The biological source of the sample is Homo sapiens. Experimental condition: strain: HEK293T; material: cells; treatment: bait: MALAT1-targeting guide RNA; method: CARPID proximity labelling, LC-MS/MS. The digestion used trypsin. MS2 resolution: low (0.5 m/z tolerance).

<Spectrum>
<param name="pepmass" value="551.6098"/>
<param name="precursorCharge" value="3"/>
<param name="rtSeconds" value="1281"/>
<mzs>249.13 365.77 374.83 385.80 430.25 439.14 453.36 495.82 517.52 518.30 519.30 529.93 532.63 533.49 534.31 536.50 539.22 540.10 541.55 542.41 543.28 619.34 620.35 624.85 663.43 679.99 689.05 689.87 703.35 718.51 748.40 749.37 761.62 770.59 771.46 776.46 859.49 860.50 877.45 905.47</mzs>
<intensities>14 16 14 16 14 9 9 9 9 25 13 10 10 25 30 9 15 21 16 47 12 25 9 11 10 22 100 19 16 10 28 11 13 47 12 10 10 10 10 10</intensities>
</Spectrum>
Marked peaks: 518.30 y4; 619.34 y5 +T; 748.40 y6 +Q(deam); 374.83 y6^2; 877.45 y7 +E; 439.14 y7^2; 495.82 y8^2 +L; 624.85 y10^2 +EE; 689.05 y11^2 +K; 770.59 y12^2 +Y; 534.31 b4; 663.43 b5 +E; 776.46 b6 +L; 905.47 b7 +E; 453.36 b7^2; 718.51 b11^2; 249.13 a2; 620.35 y5 13C; 749.37 y6 13C
Best candidate: LYKEELEQ(deam)TYHAK
Estimated confidence: 95%
PTMs: deamidation on Q8
Monoisotopic mass: 1651.8094 Da
Intensity explained: 54%
Bonds covered: 10 of 12
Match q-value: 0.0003
Stretches of unproven order: Y10-H11, A12-K13